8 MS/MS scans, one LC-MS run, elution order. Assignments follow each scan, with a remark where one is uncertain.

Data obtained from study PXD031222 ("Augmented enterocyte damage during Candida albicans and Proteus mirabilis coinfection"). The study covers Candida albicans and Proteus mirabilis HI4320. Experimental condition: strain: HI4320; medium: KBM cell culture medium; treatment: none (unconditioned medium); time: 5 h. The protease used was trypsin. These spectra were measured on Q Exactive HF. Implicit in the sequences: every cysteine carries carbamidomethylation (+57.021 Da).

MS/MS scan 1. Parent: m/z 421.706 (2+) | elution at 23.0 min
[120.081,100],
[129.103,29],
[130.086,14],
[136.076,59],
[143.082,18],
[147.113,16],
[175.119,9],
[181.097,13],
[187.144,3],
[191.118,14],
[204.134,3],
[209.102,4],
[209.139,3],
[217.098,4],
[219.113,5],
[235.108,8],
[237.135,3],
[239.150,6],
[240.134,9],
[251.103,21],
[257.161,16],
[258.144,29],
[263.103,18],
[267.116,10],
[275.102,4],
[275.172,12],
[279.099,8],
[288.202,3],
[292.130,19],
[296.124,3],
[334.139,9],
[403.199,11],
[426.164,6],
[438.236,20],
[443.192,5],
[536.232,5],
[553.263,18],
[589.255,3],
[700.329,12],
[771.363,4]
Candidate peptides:
1. AAFDYQK (99%)
Modified residues: none | Cleavages seen: 6 of 6 | Protein: CTP synthase (pyrG, B4EUF6) | Position in protein: 535-541 | Organism: Proteus mirabilis
What each peak is: 120.08 is immonium F; 129.10 is y1-18; 130.09 is y1-17; 136.08 is immonium Y; 143.08 is b2; 147.11 is y1; 191.12 is internal AF-28; 219.11 is internal AF; 235.11 is internal FD-28; 251.10 is internal DY-28; 257.16 is y2-18; 258.14 is y2-17; 263.10 is internal FD; 275.17 is y2; 279.10 is internal DY; 292.13 is internal YQ; 334.14 is internal AFD; 426.16 is internal FDY; 438.24 is y3; 536.23 is y4-17; 553.26 is y4; 700.33 is y5; 771.36 is y6

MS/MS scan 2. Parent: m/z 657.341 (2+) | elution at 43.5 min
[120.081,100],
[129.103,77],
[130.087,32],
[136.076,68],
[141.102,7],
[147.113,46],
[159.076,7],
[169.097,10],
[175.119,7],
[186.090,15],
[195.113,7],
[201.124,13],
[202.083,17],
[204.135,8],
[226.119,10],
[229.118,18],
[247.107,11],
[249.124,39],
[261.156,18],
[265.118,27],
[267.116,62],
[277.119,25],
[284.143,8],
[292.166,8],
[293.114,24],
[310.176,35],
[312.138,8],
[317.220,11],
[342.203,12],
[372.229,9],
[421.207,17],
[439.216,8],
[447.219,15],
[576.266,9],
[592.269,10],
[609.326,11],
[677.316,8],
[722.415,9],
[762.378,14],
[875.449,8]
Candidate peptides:
1. KGQYDIGIEYK (99%)
Modified residues: none | Cleavages seen: 6 of 10
What each peak is: 129.10 is y1-18; 130.09 is y1-17; 136.08 is immonium Y; 147.11 is y1; 169.10 is b2-17; 292.17 is y2-18; 310.18 is y2; 421.21 is y3-18; 439.22 is y3; 592.27 is b5; 609.33 is y5; 722.42 is y6; 762.38 is b7; 875.45 is b8

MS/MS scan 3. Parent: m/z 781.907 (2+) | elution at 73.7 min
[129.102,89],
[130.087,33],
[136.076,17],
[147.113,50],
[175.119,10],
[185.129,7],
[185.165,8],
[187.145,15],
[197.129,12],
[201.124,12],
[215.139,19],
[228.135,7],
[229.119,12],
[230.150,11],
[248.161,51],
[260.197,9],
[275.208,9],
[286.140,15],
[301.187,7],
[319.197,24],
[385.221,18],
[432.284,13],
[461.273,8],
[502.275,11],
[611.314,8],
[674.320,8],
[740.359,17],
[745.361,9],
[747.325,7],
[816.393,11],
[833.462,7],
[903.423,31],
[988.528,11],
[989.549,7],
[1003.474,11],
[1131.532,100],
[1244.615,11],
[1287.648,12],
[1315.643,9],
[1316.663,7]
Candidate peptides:
1. IDRPEEYLDIATK (99%)
Modified residues: none | Cleavages seen: 9 of 12 | Protein: UPF0227 protein PMI0874 (PMI0874, B4EVE8) | Position in protein: 101-113 | Organism: Proteus mirabilis
What each peak is: 129.10 is y1-18; 130.09 is y1-17; 136.08 is immonium Y; 147.11 is y1; 185.13 is internal IA; 201.12 is a2; 229.12 is b2; 230.15 is y2-18; 248.16 is y2; 301.19 is y3-18; 319.20 is y3; 385.22 is b3; 432.28 is y4; 611.31 is b5; 740.36 is b6; 747.33 is internal PEEYLD; 903.42 is b7; 1131.53 is b9; 1244.62 is b10; 1315.64 is b11

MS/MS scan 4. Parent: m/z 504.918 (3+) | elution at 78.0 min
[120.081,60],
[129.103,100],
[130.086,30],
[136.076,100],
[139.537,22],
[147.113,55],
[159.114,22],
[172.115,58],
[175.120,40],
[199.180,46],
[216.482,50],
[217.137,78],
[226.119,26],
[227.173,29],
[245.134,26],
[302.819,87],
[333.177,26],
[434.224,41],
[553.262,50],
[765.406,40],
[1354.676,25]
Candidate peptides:
1. KIEWMEVYTGEK (90%)
Modified residues: none | Cleavages seen: 3 of 11 | Protein: Isocitrate dehydrogenase [NADP] (icd, B4EVG5) | Position in protein: 63-74 | Organism: Proteus mirabilis
What each peak is: 129.10 is y1-18; 130.09 is y1-17; 136.08 is immonium Y; 147.11 is y1; 333.18 is y3; 434.22 is y4

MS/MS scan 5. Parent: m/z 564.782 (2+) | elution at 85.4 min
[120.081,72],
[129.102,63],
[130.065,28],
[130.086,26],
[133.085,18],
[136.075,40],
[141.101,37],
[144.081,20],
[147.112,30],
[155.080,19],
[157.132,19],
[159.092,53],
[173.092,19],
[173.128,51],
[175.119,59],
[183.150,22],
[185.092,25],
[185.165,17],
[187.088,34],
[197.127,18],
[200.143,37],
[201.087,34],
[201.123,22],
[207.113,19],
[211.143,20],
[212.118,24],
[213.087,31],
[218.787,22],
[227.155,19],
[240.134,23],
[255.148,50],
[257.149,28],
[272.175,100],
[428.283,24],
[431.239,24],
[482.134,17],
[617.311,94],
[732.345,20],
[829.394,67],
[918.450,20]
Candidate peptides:
1. WIPDWGQAR (99%)
Modified residues: none | Cleavages seen: 5 of 8 | Protein: Isoleucine--tRNA ligase (ileS, B4F2T5) | Position in protein: 442-450 | Organism: Proteus mirabilis
What each peak is: 159.09 is immonium W; 175.12 is y1; 272.18 is a2; 431.24 is y4; 617.31 is y5; 732.35 is y6; 829.39 is y7

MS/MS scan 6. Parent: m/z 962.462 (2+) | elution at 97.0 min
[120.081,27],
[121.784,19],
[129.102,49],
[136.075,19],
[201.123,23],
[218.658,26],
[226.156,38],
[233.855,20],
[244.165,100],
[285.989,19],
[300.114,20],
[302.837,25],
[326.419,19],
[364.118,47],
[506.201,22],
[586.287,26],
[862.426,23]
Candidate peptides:
1. TM(ox)DIGGDKDLPYMNLPK (60%)
What each peak is: 129.10 is y1-18; 136.08 is immonium Y; 226.16 is y2-18; 244.17 is y2; 364.12 is b3

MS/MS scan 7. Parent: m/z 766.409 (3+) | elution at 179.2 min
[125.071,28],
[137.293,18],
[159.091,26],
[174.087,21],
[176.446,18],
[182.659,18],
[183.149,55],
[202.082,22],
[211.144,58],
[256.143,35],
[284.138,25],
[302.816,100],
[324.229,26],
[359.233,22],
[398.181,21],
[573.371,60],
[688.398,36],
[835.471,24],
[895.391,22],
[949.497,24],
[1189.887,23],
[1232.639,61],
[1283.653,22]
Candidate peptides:
1. NSPLPLLGCIPWNFDLIATR (90%)
Modified residues: only the fixed ones | Cleavages seen: 5 of 19 | Protein: Phosphate acetyltransferase (pta, B4EZE0) | Position in protein: 210-229 | Organism: Proteus mirabilis
What each peak is: 159.09 is immonium W; 174.09 is a2; 202.08 is b2; 324.23 is internal LPL; 398.18 is internal PWN; 573.37 is y5; 688.40 is y6; 835.47 is y7; 1232.64 is y10

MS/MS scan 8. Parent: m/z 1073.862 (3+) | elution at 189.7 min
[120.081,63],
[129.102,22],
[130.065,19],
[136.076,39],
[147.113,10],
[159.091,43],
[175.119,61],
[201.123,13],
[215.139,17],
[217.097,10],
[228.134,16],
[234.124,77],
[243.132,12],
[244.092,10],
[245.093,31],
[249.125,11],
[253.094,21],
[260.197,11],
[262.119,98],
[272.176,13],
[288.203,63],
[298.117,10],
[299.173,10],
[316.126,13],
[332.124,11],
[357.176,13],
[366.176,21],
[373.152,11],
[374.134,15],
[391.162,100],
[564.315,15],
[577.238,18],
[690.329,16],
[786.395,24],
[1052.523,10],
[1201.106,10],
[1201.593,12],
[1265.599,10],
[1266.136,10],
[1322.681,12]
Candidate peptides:
1. NFEWLENLANQLNGIVEEQREEFELR (90%)
Modified residues: none | Cleavages seen: 8 of 25 | Protein: HN-S family DNA-binding protein (PMIP26, B1VJ65) | Position in protein: 31-56 | Organism: Proteus mirabilis
What each peak is: 120.08 is immonium F; 159.09 is immonium W; 175.12 is y1; 215.14 is internal LE-28; 228.13 is internal NL; 234.12 is a2; 243.13 is internal LE; 244.09 is internal EN; 245.09 is b2-17; 262.12 is b2; 288.20 is y2; 299.17 is internal NLA; 357.18 is internal LEN; 373.15 is b3-18; 374.13 is b3-17; 391.16 is b3; 564.32 is y4; 577.24 is b4; 690.33 is b5; 1201.11 is y20^2